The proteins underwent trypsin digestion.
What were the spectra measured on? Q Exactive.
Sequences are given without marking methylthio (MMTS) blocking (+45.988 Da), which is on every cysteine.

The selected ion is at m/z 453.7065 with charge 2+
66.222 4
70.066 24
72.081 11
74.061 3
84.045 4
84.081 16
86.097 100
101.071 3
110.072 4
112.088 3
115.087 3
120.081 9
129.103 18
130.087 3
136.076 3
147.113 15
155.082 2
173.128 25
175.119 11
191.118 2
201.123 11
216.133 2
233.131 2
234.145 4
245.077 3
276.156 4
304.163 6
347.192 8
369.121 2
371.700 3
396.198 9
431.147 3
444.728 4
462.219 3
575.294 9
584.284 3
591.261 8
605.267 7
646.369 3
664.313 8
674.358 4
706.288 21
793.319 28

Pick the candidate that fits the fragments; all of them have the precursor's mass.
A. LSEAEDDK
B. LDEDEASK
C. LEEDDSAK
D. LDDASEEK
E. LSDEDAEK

The answer is LSDEDAEK, option E.

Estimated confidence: 99%
Assigned peaks:
84.045,immonium E-H2O
84.081,immonium K-NH3
86.097,immonium L/I
129.103,y1-H2O
130.087,y1-NH3
147.113,y1
173.128,a2
201.123,b2
245.077,internal DE
276.156,y2
347.192,y3
462.219,y4
591.261,y5
706.288,y6
793.319,y7